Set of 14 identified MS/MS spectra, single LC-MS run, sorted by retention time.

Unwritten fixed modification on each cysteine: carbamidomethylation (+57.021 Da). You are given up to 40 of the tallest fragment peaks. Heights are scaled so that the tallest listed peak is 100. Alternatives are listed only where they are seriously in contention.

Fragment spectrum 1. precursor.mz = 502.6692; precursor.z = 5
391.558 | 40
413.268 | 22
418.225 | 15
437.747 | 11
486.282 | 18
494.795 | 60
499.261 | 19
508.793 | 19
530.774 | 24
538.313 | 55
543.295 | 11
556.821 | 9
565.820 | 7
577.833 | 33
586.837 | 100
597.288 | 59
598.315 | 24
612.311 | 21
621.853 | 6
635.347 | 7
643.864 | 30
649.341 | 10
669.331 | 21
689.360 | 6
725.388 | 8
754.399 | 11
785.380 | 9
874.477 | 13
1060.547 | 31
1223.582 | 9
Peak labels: y10(3+) = 391.558; y7(2+) = 413.268; b7(2+) = 437.747; y8-NH3(2+) = 486.282; y8(2+) = 494.795; precursor-NH3(5+) = 499.261; b9(2+) = 530.774; y9(2+) = 538.313; b4-H2O = 543.295; y10-H2O(2+) = 577.833; y10(2+) = 586.837; b10(2+) = 612.311; y11-NH3(2+) = 635.347; y11(2+) = 643.864; b11(2+) = 669.331; y12(2+) = 725.388; b7 = 874.477; b9 = 1060.547; b10 = 1223.582
Possible identities:
  FKERVVDEGYNPSYGARPLRR | 0.90
Chemical formula: C111H173N35O32
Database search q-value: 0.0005

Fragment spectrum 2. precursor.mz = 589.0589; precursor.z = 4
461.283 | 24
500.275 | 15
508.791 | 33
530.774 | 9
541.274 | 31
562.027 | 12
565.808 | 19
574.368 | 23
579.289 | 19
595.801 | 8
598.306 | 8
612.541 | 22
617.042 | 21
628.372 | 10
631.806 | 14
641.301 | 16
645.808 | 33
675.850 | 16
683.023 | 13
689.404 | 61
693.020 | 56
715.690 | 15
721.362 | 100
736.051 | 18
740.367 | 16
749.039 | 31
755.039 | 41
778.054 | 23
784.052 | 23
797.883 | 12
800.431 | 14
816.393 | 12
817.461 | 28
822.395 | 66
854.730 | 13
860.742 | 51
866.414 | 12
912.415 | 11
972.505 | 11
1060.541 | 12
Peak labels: y9-NH3(2+) = 500.275; y9(2+) = 508.791; b9(2+) = 530.774; y10(2+) = 565.808; y16(3+) = 598.306; y12(2+) = 675.850; y19(3+) = 736.051; y13(2+) = 740.367; y14(2+) = 797.883; b9 = 1060.541
Possible identities:
  FKERVVDEGYNPSYGARPLR | 0.90
Chemical formula: C105H161N31O31
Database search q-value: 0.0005

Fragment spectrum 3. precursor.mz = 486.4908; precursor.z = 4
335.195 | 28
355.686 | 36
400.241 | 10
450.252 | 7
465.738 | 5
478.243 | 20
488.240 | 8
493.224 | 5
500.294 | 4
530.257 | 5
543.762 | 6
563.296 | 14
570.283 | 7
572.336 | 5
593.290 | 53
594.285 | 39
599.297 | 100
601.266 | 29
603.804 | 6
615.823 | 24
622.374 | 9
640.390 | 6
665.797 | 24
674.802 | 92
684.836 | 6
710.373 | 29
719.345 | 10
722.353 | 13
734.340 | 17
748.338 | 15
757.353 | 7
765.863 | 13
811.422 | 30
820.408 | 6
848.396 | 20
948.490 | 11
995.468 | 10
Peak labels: y3 = 335.195; y6(2+) = 355.686; a4 = 450.252; y8-H2O(2+) = 465.738; b4 = 478.243; y9-H2O(2+) = 530.257; y14(3+) = 570.283; y10-H2O(2+) = 594.285; y15(3+) = 599.297; b11-H2O(2+) = 665.797; b11(2+) = 674.802; y11(2+) = 684.836; y6 = 710.373; b12(2+) = 748.338; y7 = 811.422; b14(2+) = 848.396; y8 = 948.490; b8 = 995.468
Possible identities:
  FSRSPYQEHTDFLSTK | 0.99
Chemical formula: C87H127N23O28
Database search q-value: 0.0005

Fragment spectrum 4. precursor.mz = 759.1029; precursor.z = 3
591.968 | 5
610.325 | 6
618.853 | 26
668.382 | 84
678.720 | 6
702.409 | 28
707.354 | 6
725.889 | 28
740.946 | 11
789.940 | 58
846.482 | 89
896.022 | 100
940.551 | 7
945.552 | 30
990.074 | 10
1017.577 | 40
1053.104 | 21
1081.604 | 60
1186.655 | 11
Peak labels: y12-NH3(2+) = 610.325; y12(2+) = 618.853; y13(2+) = 668.382; y20(3+) = 678.720; y14(2+) = 725.889; y15(2+) = 789.940; y16(2+) = 846.482; y17(2+) = 896.022; b10 = 940.551; y18(2+) = 945.552; y20(2+) = 1017.577; y21(2+) = 1053.104; y22(2+) = 1081.604
Possible identities:
  IGAGSVVLKDVPPRTTAVGNPAR | 0.90
Chemical formula: C99H171N31O30
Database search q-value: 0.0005

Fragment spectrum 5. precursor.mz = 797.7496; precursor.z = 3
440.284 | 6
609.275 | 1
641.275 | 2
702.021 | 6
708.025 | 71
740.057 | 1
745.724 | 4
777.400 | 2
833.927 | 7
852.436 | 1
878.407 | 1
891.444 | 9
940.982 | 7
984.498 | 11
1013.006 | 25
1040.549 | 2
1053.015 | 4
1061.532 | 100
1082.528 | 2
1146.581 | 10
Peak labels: y20(3+) = 708.025; y21(3+) = 745.724; y15(2+) = 833.927; y8 = 852.436; y16(2+) = 891.444; y17(2+) = 940.982; y18(2+) = 984.498; y19(2+) = 1013.006; y20-NH3(2+) = 1053.015; y20(2+) = 1061.532; y10 = 1082.528; y22(2+) = 1146.581
Possible identities:
  VGLPGSVDIVRTDTETSSHPAPR | 0.90
Chemical formula: C101H167N31O36
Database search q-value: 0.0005

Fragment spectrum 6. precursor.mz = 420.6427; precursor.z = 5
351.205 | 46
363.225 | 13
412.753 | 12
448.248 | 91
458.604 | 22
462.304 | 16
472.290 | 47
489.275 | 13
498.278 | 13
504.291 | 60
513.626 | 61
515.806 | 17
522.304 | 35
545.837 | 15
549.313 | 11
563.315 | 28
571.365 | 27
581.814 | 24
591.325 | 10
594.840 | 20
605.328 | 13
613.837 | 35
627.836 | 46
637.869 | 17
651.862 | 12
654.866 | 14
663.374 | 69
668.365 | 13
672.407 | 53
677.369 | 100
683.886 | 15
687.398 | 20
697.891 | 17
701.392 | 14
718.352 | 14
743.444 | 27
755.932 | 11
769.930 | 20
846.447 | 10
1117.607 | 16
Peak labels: y3 = 351.205; y4 = 448.248; b14(3+) = 513.626; b12(2+) = 651.862; b13(2+) = 701.392; b14(2+) = 769.930
Possible identities:
  GKVEFRADKTGIVHIPFGK | 0.90
Chemical formula: C97H155N27O25
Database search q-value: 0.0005

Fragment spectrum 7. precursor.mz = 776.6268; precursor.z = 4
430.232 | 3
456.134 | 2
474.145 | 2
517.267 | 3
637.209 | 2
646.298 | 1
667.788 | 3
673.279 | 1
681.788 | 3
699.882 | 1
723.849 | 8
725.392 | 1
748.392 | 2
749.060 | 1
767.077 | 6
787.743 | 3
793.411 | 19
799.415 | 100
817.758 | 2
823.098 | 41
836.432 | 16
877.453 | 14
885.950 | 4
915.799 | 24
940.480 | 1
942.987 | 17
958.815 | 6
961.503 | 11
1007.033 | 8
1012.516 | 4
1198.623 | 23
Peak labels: y4 = 430.232; b5-H2O = 456.134; b5 = 474.145; y5 = 517.267; b6 = 637.209; y12(2+) = 699.882; y21(3+) = 767.077; y22(3+) = 799.415; y23(3+) = 823.098; y15(2+) = 836.432; y24(3+) = 877.453; y16(2+) = 885.950; y25(3+) = 915.799; y17(2+) = 942.987; y26(3+) = 958.815; y18(2+) = 1007.033; y22(2+) = 1198.623
Possible identities:
  GGDEDYAPGTQKNVSGEVIRWNNVSGPEK | 0.90
Chemical formula: C132H203N39O48
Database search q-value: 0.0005

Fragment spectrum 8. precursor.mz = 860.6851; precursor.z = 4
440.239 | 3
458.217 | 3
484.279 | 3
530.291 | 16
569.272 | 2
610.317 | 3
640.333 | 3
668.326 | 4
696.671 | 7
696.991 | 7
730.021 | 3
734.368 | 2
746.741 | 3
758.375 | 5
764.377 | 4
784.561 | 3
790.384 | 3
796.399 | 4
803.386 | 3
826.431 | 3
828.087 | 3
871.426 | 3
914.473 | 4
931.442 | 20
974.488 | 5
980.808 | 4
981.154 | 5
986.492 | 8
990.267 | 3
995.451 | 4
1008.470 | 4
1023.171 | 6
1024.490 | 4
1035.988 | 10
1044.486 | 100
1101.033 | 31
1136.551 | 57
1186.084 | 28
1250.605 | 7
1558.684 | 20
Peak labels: b4 = 484.279; y5 = 530.291; y17(2+) = 931.442; y9 = 1008.470; y19(2+) = 1044.486; y20(2+) = 1101.033; y21(2+) = 1136.551; y22(2+) = 1186.084
Possible identities:
  LELQQSLEQVALPEPRDQKGGDEDYAPGTQK | 0.90
Chemical formula: C147H235N41O54
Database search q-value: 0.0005

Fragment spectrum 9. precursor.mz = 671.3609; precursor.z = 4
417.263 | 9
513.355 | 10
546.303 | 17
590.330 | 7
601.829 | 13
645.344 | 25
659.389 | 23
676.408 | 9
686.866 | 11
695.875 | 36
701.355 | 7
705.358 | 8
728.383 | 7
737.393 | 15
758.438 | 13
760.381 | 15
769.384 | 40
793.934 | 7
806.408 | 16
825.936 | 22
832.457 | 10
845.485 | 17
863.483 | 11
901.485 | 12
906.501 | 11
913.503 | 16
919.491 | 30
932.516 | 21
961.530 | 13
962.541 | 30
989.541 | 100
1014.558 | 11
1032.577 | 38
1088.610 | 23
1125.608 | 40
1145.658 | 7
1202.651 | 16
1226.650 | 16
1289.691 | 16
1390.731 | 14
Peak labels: y4 = 417.263; y5 = 546.303; y12(2+) = 601.829; y13(2+) = 645.344; y6 = 659.389; y14-H2O(2+) = 686.866; y14(2+) = 695.875; b6 = 705.358; y15-CH4SO(2+) = 737.393; y15-H2O(2+) = 760.381; y15(2+) = 769.384; y16-CH4SO(2+) = 793.934; b7 = 806.408; y16(2+) = 825.936; y8 = 845.485; b8-H2O = 901.485; b8 = 919.491; y9 = 932.516; y10 = 989.541; b9-H2O = 1014.558; b9 = 1032.577; y11 = 1088.610; b10 = 1145.658; y12 = 1202.651; y13 = 1289.691; y14 = 1390.731
Possible identities:
  TVDFKNTLLIM[+15.9949]TSNVGSSVIEKGGR | 0.99
Chemical formula: C115H196N32O39S
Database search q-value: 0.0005

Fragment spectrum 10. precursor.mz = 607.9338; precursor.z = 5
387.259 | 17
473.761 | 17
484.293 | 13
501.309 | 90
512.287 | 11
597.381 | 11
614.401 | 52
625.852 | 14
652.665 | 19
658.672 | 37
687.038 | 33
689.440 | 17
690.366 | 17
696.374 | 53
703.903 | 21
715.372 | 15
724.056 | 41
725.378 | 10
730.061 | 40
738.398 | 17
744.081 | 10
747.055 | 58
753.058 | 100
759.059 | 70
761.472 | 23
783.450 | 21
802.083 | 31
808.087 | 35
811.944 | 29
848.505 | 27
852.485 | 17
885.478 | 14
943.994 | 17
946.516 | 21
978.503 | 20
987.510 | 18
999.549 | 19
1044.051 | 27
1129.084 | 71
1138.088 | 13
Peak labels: b8(2+) = 473.761; y4-NH3 = 484.293; y5-NH3 = 597.381; y5 = 614.401; b17(3+) = 658.672; b18(3+) = 696.374; b19(3+) = 730.061; y13-NH3(2+) = 738.398; b20(3+) = 759.059; y6 = 761.472; b7 = 783.450; b21(3+) = 808.087; y7 = 848.505; b16(2+) = 943.994; b8 = 946.516; b17-H2O(2+) = 978.503; b17(2+) = 987.510; b18(2+) = 1044.051; b20-H2O(2+) = 1129.084; b20(2+) = 1138.088
Possible identities:
  NSSRPIKYPSEKRDVESLTSFLNLVR | 0.90
Chemical formula: C133H219N39O42
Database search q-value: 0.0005

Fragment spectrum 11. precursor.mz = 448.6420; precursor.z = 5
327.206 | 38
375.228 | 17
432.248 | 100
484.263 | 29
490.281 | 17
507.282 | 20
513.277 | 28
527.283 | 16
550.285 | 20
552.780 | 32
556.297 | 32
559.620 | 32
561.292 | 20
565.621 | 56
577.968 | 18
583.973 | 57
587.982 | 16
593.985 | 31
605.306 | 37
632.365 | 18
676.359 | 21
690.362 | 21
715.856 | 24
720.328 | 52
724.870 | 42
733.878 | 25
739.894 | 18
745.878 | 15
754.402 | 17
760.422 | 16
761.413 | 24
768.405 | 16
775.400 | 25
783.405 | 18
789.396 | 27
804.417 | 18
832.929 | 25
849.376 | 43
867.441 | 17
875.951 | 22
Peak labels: y3 = 375.228; y4 = 432.248; b4 = 490.281; y13(3+) = 507.282; b9(2+) = 552.780; b14(3+) = 565.621; y15(3+) = 583.973; b5 = 605.306; y6 = 632.365; b11(2+) = 690.362; b6 = 720.328; b12(2+) = 739.894; y13(2+) = 760.422; y7 = 761.413; b13(2+) = 804.417; b7 = 849.376
Possible identities:
  ARVYDDEVRKFVESLGVEK | 0.99
Chemical formula: C99H159N27O32
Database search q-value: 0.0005

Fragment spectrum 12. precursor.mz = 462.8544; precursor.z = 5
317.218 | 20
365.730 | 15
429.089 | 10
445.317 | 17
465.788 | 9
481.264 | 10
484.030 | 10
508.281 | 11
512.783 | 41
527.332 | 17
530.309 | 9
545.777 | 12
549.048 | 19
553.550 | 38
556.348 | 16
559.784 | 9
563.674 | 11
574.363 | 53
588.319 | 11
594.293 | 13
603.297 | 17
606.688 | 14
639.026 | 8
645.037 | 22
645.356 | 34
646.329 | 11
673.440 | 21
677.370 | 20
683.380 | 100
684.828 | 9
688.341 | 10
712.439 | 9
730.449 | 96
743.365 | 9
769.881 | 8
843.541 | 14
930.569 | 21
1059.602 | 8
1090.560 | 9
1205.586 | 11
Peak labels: y3 = 317.218; y7(2+) = 365.730; y4 = 445.317; y9(2+) = 465.788; y10(2+) = 530.309; y5-H2O = 556.348; y15(3+) = 563.674; y5 = 574.363; y16(3+) = 606.688; y17(3+) = 645.037; y6 = 673.440; y18(3+) = 683.380; y7-H2O = 712.439; y7 = 730.449; y8 = 843.541; y9 = 930.569; y10 = 1059.602
Possible identities:
  VYDDEVRKFVESLGVEKIGK | 0.99
Chemical formula: C104H168N26O33
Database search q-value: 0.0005

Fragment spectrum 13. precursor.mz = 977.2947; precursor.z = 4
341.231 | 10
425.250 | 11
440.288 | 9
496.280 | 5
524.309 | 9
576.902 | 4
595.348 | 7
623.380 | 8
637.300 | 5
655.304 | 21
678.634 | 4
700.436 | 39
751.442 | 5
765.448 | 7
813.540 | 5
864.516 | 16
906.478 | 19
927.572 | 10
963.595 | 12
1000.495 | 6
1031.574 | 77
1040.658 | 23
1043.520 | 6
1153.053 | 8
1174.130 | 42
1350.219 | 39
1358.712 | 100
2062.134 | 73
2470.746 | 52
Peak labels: b5 = 440.288; PIDVV internal = 524.309; PIDVVV internal = 623.380; y6 = 700.436; b8 = 765.448; b9 = 864.516; y8 = 927.572; b10 = 963.595; y18(2+) = 1031.574; y9 = 1040.658; y21(2+) = 1174.130; y25-NH3(2+) = 1350.219; y25(2+) = 1358.712; y18 = 2062.134
Possible identities:
  VGLVAPIDVVVQPGNTGLDPSQTSFFQVLNIPTKINK | 0.90
Chemical formula: C178H289N45O53
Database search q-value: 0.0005

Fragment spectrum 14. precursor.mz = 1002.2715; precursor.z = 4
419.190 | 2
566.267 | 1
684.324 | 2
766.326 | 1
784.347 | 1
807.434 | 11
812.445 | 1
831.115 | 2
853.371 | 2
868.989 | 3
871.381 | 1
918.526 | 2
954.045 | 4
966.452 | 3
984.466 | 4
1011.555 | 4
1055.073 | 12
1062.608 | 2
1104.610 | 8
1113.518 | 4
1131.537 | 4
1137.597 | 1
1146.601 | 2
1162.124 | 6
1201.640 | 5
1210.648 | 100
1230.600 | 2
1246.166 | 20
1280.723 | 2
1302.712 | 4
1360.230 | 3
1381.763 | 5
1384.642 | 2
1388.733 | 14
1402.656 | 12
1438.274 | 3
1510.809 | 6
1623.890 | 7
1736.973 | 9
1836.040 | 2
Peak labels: b8 = 784.347; y23(3+) = 807.434; y15(2+) = 812.445; y24(3+) = 831.115; b9-H2O = 853.371; y16(2+) = 868.989; b9 = 871.381; y17(2+) = 918.526; y18(2+) = 954.045; b10-H2O = 966.452; b10 = 984.466; y19(2+) = 1011.555; y20(2+) = 1055.073; y10 = 1062.608; y21(2+) = 1104.610; b11-H2O = 1113.518; b11 = 1131.537; y22(2+) = 1162.124; y23-H2O(2+) = 1201.640; y23(2+) = 1210.648; b12 = 1230.600; y24(2+) = 1246.166; y12 = 1280.723; y25(2+) = 1302.712; y26(2+) = 1360.230; y13 = 1381.763; b14-H2O = 1384.642; y27(2+) = 1388.733; b14 = 1402.656; y28(2+) = 1438.274; y14 = 1510.809; y15 = 1623.890; y16 = 1736.973; y17 = 1836.040
Possible identities:
  ASENGPDLSIFVGDLAPDVSDAVLLETFAGRYPSVKGAK | 0.99
Chemical formula: C179H281N45O59
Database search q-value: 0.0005

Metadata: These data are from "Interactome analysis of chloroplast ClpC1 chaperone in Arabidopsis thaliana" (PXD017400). The sample was prepared from Arabidopsis thaliana. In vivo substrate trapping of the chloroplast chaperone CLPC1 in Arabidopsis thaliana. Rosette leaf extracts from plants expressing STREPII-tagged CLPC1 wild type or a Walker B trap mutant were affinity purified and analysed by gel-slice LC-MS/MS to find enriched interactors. Sample details: material: rosette leaf, StrepTactin affinity eluate. Proteins were digested with trypsin. For these measurements the instrument was Q Exactive.